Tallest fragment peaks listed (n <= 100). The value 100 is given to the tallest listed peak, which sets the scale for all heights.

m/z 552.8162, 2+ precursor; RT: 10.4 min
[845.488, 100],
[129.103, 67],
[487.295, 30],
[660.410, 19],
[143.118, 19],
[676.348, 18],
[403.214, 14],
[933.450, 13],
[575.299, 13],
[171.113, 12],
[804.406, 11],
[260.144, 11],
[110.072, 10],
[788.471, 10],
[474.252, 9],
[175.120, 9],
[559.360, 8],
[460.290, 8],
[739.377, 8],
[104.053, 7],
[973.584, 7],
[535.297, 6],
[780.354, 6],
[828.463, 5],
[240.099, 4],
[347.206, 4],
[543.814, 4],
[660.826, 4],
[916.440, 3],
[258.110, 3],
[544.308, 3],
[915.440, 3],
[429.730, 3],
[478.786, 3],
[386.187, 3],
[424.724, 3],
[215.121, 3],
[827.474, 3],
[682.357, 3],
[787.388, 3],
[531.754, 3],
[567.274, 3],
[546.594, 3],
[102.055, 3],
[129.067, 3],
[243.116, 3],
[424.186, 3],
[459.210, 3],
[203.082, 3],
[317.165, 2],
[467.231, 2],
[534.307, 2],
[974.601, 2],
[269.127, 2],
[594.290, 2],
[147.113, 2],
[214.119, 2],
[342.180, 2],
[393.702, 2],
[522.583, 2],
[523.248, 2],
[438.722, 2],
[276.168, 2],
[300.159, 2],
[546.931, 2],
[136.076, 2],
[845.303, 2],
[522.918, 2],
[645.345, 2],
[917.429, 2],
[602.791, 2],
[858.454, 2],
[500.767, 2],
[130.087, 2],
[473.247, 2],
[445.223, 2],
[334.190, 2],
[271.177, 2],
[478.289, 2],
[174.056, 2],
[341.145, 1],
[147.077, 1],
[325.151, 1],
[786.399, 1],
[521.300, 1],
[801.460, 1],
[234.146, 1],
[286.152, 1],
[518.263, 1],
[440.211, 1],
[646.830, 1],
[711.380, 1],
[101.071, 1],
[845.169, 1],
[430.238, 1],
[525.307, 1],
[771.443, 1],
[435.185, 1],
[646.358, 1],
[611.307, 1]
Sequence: MKGQTVLATR (confidence 0.99)
PTMs: none
Theoretical neutral mass: 1103.6121 Da
Matched intensity: 43%
Source protein: DUF169 domain-containing protein (DVU_0186, Q72FM7)
Species: Nitratidesulfovibrio vulgaris
Neutral mass: 1103.618 Da
Residues the ladder does not order: none
Peak identities:
y1: 175.120
y2: 276.168
y3: 347.206
y4: 460.290
y5: 559.360
y6: 660.410
y7: 788.471
y8: 845.488
y9: 973.584
y9^2: 487.295
b2: 260.144
b3: 317.165
b4: 445.223
b6: 645.345
y5-H2O^2: 271.177
y7-NH3: 771.443
y8-H2O: 827.474
y8-NH3: 828.463
y9-H2O^2: 478.289
y9-NH3^2: 478.786
b2-NH3: 243.116
parent-H2O^2: 543.814
parent-NH3^2: 544.308
Q immonium: 101.071
M immonium: 104.053
Likely interfering peptide: AVEQTTAPMR [z=2] - b2 171.113, b3 300.159, y3 403.214, y4 474.252, y5 575.299, y6 676.348, y7 804.406, y8 933.450

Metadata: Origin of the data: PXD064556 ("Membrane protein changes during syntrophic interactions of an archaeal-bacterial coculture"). The study covers Nitratidesulfovibrio vulgaris str. Hildenborough and Methanococcus maripaludis S2. The sample: material: whole cells; medium: CCMA medium, anaerobic, 37 °C; time: stationary phase. Peptides were generated by digestion with trypsin. How were the spectra acquired? On Orbitrap Exploris 480, using HCD.